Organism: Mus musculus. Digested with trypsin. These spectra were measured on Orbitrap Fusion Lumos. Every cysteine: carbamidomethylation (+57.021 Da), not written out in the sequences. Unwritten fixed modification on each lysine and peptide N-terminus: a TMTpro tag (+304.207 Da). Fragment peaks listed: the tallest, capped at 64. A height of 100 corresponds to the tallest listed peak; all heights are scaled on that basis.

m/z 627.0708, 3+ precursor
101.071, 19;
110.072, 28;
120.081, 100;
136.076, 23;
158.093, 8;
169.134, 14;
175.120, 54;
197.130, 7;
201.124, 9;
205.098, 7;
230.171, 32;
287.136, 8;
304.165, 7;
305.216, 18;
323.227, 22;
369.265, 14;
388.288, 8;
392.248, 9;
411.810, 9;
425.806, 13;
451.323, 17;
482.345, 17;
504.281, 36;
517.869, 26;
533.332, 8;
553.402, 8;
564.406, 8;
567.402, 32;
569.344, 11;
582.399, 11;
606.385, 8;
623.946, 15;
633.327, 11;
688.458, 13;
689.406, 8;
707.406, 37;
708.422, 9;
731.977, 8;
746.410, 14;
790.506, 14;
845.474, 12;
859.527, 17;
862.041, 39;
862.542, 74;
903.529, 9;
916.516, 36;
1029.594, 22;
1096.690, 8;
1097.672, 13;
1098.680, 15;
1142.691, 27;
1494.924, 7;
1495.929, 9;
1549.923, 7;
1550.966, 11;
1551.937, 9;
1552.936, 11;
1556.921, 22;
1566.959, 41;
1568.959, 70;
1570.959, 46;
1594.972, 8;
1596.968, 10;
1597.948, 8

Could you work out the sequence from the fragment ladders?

At charge 3+, a precursor m/z of 627.0708 gives a neutral mass of 1878.191 Da.

y-ion ladder, read starting at the C-terminus, from H2O plus a proton (19.018):
y1 175.120: +156.102 = R
y2 304.165: +129.045 = E
y4 504.281: +200.116 = a gap, perhaps L/I + S, or T + V
y5 633.327: +129.046 = E
y6 746.410: +113.083 = L/I
y7 845.474: +99.064 = V
y8 916.516: +71.042 = A
y9 1029.594: +113.078 = L/I
y10 1142.691: +113.097 = L/I
Between the last y ion and the whole peptide (MH+): 736.51 = K(+304.21) with the terminal +304.21

From these steps alone: KLLAVLE[200.116]ER. Any L could be I.

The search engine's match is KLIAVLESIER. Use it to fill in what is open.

The gap of 200.116 is SI, calculated 200.116.
The whole peptide comes to 1878.180 Da, against 1878.191 measured.

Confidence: confident
Ion assignments: 158.093 [y1-NH3] | 175.120 [y1] | 287.136 [y2-NH3] | 304.165 [y2] | 305.216 [cleaved tag] | 369.265 [b1++] | 425.806 [b2++] | 482.345 [b3++] | 504.281 [y4] | 517.869 [b4++] | 567.402 [b5++] | 623.946 [b6++] | 633.327 [y5] | 688.458 [b7++] | 731.977 [b8++] | 746.410 [y6] | 845.474 [y7] | 916.516 [y8] | 1029.594 [y9] | 1142.691 [y10]